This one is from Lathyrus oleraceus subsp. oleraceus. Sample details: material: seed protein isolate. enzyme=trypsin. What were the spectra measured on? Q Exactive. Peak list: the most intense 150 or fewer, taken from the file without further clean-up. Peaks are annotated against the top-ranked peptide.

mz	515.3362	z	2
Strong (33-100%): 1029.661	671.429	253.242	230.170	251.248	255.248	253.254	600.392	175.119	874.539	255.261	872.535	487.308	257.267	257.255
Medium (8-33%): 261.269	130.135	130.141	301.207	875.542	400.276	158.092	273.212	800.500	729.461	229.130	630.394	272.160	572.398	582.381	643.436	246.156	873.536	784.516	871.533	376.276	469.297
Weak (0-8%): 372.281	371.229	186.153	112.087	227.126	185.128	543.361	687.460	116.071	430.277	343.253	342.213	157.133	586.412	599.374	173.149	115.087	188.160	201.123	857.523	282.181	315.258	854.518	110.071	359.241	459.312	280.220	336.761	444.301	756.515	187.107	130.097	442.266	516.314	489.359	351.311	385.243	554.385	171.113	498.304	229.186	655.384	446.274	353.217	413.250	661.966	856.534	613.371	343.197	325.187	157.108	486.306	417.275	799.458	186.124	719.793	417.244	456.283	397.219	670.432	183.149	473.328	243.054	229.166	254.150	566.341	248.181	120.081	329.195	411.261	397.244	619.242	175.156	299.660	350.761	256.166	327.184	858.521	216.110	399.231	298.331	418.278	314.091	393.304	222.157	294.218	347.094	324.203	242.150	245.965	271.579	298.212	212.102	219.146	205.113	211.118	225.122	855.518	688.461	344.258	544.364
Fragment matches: 175.119 [y1]; 246.156 [y2]; 359.241 [y3]; 430.277 [y4]; 543.361 [y5]; 630.394 [y6]; 729.461 [y7]; 301.207 [b1]; 400.276 [b2]; 487.308 [b3]; 600.392 [b4]; 671.429 [b5]; 784.516 [b6]; 157.108 [y1-H2O]; 158.092 [y1-NH3]; 229.130 [y2-NH3]; 342.213 [y3-NH3]; 413.250 [y4-NH3]; 613.371 [y6-NH3]; 469.297 [b3-H2O]; 582.381 [b4-H2O]; 273.212 [a1]; 372.281 [a2]; 459.312 [a3]; 572.398 [a4]; 643.436 [a5]; 756.515 [a6]; 1029.661 [parent]; 254.150 [int SLA-H2O]; 256.166 [int AIA]; 272.160 [int SLA]; 298.212 [int LAI]; 371.229 [int VSLA]; 385.243 [int SLAI]; 112.087 [Imm-R-NH3]; 230.170 [intact tag]; 130.135 [reporter]; 130.141 [reporter]; 544.364 [y5 M+1]
Assignment: (tmt)-AVSLAIAR [near certain, 99%]
Chemical formula: C43[13C]4H85N12[15N]O12
Monoisotopic mass: 1028.6545 Da
Cleavages seen: 7 of 7
Protein: Proteasome subunit beta (KIW84_050865, A0A9D4WIJ8)
Residues: 172-179
Organism: Pisum sativum
Order taken from the database: none